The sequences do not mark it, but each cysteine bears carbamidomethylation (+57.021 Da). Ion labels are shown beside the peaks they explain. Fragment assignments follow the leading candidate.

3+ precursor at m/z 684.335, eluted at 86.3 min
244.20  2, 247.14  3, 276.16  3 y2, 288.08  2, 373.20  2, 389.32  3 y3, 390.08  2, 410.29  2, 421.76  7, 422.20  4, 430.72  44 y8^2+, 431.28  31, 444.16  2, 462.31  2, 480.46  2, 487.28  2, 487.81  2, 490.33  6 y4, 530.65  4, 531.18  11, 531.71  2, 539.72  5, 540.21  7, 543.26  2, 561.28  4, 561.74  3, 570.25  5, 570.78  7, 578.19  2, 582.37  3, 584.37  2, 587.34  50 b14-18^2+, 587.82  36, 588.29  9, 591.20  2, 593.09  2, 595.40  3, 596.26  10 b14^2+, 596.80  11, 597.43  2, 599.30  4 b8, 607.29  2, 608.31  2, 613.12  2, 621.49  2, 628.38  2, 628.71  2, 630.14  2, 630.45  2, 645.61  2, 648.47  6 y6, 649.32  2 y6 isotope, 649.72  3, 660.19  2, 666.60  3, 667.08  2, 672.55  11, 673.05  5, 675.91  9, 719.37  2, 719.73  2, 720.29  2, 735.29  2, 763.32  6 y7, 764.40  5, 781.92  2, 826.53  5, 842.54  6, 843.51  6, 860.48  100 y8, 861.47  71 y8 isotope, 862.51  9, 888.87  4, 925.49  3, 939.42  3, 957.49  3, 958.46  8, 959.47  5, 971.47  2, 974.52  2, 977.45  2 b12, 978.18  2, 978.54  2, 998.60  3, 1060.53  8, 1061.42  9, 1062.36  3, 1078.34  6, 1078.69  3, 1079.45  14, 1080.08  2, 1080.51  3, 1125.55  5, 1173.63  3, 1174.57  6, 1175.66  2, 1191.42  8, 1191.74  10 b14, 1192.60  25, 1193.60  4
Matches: {"AGTGGPSAGSSFTLPDGTTITR": "90%"}
Modifications: none | Molecular formula: C86H139N25O33 | Bonds covered: 8 of 21 | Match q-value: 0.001 | Source protein: Peptidyl-prolyl cis-trans isomerase (AB1Y20_016250, A0AB34IET4) | Organism: Prymnesium parvum | Observed mass: 2049.983 Da | Order not shown by the fragments: A1-A8, G9-F12, T13-L14, G17-T18, T21-R22

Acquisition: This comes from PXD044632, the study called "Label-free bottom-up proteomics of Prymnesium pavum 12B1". This one is from Prymnesium parvum. Sample conditions: strain: 12B1; material: lyophilized cell pellet; extract: tryptic peptides (urea/SDS lysate). Digestion enzyme: trypsin. Spectra were acquired by CID fragmentation; the instrument was Orbitrap Fusion. Expect fragment mass errors of up to 0.5 m/z.